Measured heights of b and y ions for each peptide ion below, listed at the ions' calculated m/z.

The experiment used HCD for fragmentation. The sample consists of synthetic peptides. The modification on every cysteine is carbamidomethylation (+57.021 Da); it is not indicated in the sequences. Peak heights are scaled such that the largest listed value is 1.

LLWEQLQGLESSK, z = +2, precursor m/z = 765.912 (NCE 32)
620.3250;1.00 y6
1118.5688;0.87 y10
861.4677;0.77 y8
989.5262;0.70 y9
748.3835;0.59 y7
1304.6481;0.59 y11
321.1768;0.43 y3
227.1754;0.38 b2
450.2195;0.38 y4
413.2547;0.20 b3
542.2973;0.18 b4
234.1448;0.17 y2
563.3035;0.13 y5
670.3559;0.13 b5
147.1128;0.10 y1
652.8277;0.08 y11++
783.4399;0.07 b6
1417.7322;0.05 y12
911.4985;0.02 b7
968.5200;0.02 b8
374.6954;0.01 y7++
709.3698;0.01 y12++
1081.6040;0.01 b9

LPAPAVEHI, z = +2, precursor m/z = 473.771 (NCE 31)
665.3617;1.00 y6
333.1845;0.76 y6++
269.1608;0.34 y2
736.3988;0.33 y7
211.1441;0.28 b2
417.2294;0.26 y8++
398.2034;0.17 y3
833.4516;0.16 y8
568.3090;0.15 y5
497.2718;0.11 y4
282.1812;0.10 b3
368.7030;0.04 y7++
815.4410;0.04 b8
132.1019;0.03 y1
408.2242;0.03 b8++
678.3821;0.03 b7
549.3395;0.01 b6

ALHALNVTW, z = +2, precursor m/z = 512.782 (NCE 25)
205.0972;1.00 y1
719.4199;0.85 b7
820.4676;0.68 b8
306.1448;0.59 y2
620.3515;0.32 b6
410.7374;0.18 b8++
506.3085;0.17 b5
393.2245;0.15 b4
322.1874;0.09 b3
360.2136;0.08 b7++
310.6794;0.02 b6++
703.3774;0.02 y6

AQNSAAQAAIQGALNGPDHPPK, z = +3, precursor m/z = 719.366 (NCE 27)
978.9979;1.00 y20++
842.9419;0.45 y17++
200.1030;0.44 b2
921.9765;0.31 y19++
878.4604;0.29 y18++
807.4233;0.24 y16++
341.2183;0.21 y3
743.3940;0.16 y15++
861.4213;0.12 y8
1102.5640;0.12 y11
747.3784;0.10 y7
1230.6226;0.10 y12
707.8755;0.09 y14++
974.5054;0.08 y9
314.1459;0.07 b3
401.1779;0.06 b4
543.2521;0.06 b6
147.1128;0.05 y1
472.2150;0.05 b5
478.2773;0.05 y4
672.3569;0.05 y13++
690.3569;0.05 y6
244.1656;0.02 y2
615.8149;0.02 y12++
956.9667;0.02 b20++
1414.7438;0.02 y14

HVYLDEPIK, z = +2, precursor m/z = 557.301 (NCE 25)
237.1346;1.00 b2
877.4666;0.98 y7
486.2922;0.25 y4
357.2496;0.24 y3
628.3090;0.24 b5
976.5350;0.23 y8
757.3515;0.21 b6
147.1128;0.15 y1
714.4033;0.09 y6
967.4883;0.08 b8
400.1979;0.07 b3
513.2820;0.04 b4
601.3192;0.04 y5
427.7058;0.03 b7++
260.1969;0.02 y2
379.1794;0.02 b6++
854.4043;0.01 b7

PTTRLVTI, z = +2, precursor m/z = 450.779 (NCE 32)
668.4090;1.00 b6
569.3406;0.78 b5
233.1496;0.70 y2
132.1019;0.42 y1
769.4567;0.37 b7
456.2565;0.13 b4
385.2320;0.10 b7++
285.1739;0.02 b5++
334.7081;0.02 b6++